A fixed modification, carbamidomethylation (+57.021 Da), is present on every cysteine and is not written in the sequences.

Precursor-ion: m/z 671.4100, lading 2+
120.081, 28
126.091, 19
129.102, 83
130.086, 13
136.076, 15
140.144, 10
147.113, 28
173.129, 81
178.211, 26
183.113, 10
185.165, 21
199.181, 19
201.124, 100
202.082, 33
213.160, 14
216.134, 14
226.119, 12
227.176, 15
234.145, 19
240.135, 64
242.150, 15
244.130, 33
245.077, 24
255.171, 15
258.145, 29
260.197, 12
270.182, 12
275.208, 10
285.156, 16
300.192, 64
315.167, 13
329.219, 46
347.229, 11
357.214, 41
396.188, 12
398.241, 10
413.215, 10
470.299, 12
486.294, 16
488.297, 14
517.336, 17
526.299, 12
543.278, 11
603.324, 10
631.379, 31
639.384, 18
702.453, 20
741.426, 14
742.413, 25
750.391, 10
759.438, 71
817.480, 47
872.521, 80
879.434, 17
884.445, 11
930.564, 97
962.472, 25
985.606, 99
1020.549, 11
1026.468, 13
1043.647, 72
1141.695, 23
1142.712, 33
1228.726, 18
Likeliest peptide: no reliable match
Precursor neutral mass: 1340.805 Da

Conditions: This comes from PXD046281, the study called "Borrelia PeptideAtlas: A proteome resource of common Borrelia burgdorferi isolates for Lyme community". The specimen is from Borreliella burgdorferi. Sample details: run type: fraction series; strain: B31-5A4; extract: total proteome, high pH reversed-phase fractionation; fraction: fraction 14.